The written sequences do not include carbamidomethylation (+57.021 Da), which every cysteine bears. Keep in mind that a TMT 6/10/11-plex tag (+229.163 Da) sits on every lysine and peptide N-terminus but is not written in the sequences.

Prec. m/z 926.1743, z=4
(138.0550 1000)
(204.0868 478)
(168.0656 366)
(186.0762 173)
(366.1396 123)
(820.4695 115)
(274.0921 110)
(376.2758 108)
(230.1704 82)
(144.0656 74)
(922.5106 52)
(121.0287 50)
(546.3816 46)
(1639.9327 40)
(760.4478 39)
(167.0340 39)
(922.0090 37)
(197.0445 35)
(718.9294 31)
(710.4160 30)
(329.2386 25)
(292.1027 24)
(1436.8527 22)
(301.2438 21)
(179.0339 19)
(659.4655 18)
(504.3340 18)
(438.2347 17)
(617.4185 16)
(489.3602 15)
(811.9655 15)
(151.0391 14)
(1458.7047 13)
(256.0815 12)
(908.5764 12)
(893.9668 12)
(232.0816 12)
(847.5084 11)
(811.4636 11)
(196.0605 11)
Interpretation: VNFTEIQK carrying about 2264 Da of N-glycan of unsettled composition, taking the precursor as the M+1 isotope peak
Confidence in the match: probable, 90%
Measured neutral mass: 3700.668 Da
Marked peaks: 138.0550 HexNAc fragment oxonium; 144.0656 HexNAc fragment oxonium; 168.0656 HexNAc-2H2O oxonium; 186.0762 HexNAc-H2O oxonium; 204.0868 HexNAc oxonium; 230.1704 whole tag; 301.2438 a1+; 329.2386 b1+; 366.1396 HexHexNAc oxonium; 376.2758 y1+; 504.3340 y2+; 617.4185 y3+; 718.9294 Y0++; 820.4695 Y1++; 847.5084 y5+; 922.0090 Y2++; 922.5106 Y2++ iso1; 1436.8527 Y0+; 1639.9327 Y1+

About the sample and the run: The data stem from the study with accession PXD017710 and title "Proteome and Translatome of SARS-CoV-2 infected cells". This one is from Homo sapiens. Sample conditions: run type: fraction series; material: cells; fraction: 4. Protease used: trypsin. The spectra come from Q Exactive HF, and fragmentation was by HCD.